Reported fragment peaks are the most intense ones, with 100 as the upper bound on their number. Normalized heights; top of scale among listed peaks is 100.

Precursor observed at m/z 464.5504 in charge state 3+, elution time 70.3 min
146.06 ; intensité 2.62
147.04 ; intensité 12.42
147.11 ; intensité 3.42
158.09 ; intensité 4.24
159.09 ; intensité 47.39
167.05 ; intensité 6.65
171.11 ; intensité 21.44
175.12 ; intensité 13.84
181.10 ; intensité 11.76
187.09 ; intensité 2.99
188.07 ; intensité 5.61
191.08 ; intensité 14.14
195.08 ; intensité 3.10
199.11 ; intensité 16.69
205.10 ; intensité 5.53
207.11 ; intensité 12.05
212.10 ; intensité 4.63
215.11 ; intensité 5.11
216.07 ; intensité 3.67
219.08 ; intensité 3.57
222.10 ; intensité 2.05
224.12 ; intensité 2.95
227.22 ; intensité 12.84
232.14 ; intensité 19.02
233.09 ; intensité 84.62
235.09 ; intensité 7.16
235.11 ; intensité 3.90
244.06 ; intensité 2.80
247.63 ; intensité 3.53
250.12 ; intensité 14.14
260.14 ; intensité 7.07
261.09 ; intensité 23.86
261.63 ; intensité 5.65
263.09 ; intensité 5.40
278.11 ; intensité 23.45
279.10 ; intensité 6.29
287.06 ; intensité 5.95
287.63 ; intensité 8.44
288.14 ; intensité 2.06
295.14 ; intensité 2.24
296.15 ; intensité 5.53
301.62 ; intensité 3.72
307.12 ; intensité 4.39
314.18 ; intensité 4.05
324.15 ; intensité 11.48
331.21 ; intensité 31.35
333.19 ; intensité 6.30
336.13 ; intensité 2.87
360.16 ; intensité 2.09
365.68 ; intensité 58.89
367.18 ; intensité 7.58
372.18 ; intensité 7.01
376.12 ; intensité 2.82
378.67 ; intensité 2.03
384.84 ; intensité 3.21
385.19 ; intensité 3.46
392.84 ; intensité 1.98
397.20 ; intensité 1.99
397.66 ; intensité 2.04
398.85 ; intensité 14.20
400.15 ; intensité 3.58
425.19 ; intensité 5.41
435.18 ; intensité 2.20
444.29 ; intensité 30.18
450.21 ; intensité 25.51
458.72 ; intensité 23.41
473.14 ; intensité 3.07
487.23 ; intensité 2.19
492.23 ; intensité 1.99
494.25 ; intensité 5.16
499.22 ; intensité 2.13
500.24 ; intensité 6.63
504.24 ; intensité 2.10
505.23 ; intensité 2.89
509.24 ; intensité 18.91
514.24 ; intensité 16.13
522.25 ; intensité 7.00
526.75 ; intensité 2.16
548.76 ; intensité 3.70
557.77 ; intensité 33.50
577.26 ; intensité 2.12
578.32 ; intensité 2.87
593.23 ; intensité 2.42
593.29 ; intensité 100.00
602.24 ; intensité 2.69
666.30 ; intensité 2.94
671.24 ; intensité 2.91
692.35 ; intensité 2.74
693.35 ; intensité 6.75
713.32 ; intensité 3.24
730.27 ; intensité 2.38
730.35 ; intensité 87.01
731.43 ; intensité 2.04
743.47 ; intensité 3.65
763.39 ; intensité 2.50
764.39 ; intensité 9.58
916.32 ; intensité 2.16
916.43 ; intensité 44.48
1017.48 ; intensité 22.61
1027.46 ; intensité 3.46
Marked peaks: 175.12 [y1 +R] | 232.14 [y2 +G] | 331.21 [y3 +V] | 444.29 [y4 +I] | 593.29 [y5 +C[+45.9877]] | 730.35 [y6 +H] | 365.68 [y6++] | 916.43 [y7 +W] | 458.72 [y7++] | 1017.48 [y8 +T] | 509.24 [y8++] | 557.77 [y9++ +P] | 372.18 [y9+++] | 278.11 [b2 +YN] | 158.09 [y1-NH3] | 215.11 [y2-NH3] | 314.18 [y3-NH3] | 713.32 [y6-NH3] | 450.21 [y7-NH3++] | 500.24 [y8-H2O++] | 548.76 [y9-H2O++] | 261.09 [b2-NH3] | 250.12 [a2] | 171.11 [PT-CO internal] | 181.10 [PT-H2O internal] | 199.11 [PT internal] | 212.10 [NP internal] | 235.09 [C[+45.9877]I-CO internal] | 260.14 [TW-CO internal] | 263.09 [C[+45.9877]I internal] | 287.06 [HC[+45.9877] internal] | 288.14 [TW internal] | 296.15 [WH-CO internal] | 324.15 [WH internal] | 367.18 [PTW-H2O internal] | 385.19 [PTW internal] | 400.15 [HC[+45.9877]I internal] | 425.19 [TWH internal] | 473.14 [WHC[+45.9877] internal] | 499.22 [HC[+45.9877]IV internal] | 522.25 [PTWH internal] | 671.24 [PTWHC[+45.9877] internal] | 159.09 [immonium W]
Best hit: YNPTWHC[+45.9877]IVGR
Estimated confidence: strong, 90%
Alternative assignments: n/a
Precursor neutral mass: 1390.629 Da

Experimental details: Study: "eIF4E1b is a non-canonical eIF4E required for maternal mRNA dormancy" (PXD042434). Sample origin: Danio rerio. Digestion protease: trypsin. The technique used to fragment the peptides was HCD.